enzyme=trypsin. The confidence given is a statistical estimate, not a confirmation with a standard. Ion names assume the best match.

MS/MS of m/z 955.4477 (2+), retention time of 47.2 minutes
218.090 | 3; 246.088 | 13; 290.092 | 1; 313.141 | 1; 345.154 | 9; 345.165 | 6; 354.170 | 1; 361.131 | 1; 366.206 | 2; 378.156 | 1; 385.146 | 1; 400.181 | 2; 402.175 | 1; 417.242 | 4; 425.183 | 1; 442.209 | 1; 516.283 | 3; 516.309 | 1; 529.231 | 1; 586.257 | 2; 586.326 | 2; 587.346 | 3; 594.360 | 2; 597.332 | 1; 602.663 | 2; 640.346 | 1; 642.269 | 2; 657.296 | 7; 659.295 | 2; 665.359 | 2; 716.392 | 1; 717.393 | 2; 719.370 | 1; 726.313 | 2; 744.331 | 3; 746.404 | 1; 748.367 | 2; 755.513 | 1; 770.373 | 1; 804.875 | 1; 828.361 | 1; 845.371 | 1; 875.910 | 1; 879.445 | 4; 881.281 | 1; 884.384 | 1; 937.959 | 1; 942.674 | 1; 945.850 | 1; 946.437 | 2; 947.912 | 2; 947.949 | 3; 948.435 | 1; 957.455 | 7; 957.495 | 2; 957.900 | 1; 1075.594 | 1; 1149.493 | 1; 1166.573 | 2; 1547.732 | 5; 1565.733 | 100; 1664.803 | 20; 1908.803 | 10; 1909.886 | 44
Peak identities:
417.242 y3
516.309 y4
587.346 y5
716.392 y6
879.445 y7
1166.573 y10
1565.733 y15
1664.803 y16
246.088 b2
345.154 b3
442.209 b4
529.231 b5
586.257 b6
657.296 b7
744.331 b8
845.371 b9
1547.732 y15-H2O
726.313 b8-H2O
884.384 b10-H2O
218.090 a2
946.437 p-H2O^2
1909.886 p
400.181 int. PSGAS
Suggested sequence: [+57.0215]-GMVPSGASTGEYEAVELR
Conf.: leaning, 75%